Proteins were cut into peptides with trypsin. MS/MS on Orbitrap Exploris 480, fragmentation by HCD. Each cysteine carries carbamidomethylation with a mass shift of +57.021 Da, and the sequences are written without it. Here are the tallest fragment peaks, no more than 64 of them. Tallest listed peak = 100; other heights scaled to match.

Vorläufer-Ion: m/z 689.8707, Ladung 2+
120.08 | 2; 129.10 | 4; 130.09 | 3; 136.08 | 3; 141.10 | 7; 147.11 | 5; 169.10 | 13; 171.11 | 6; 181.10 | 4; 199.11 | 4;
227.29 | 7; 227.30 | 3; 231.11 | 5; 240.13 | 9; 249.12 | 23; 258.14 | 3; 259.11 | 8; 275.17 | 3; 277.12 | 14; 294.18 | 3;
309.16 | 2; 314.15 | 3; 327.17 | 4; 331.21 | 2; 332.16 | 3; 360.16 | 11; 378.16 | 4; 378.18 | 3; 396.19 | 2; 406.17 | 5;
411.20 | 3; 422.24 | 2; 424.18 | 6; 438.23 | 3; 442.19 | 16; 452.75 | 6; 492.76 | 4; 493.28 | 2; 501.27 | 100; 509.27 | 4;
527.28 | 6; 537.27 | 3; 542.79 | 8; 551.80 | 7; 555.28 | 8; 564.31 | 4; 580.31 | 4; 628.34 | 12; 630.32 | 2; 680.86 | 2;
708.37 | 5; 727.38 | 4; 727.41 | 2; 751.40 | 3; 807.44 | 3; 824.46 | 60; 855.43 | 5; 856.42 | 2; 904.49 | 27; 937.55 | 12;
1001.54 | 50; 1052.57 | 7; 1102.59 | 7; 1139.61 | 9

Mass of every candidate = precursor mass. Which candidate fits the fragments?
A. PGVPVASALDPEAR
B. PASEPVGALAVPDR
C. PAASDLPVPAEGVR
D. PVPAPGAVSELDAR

Candidate C. The matched b and y ions number 0 for A, 1 for B, 13 for C and 1 for D.

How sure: very high
Ions assigned:
824.46,y8
442.19,b5
169.10,b2
628.34,y6
937.55,y9
1139.61,y11
240.13,b3
555.28,b6
1052.57,y10
141.10,a2
527.28,a6
424.18,b5-H2O
327.17,b4
807.44,y8-NH3
751.40,b8
537.27,b6-H2O
294.18,internal PVP
309.16,b4-H2O
331.21,y3
680.86,prec-H2O++
727.41,y7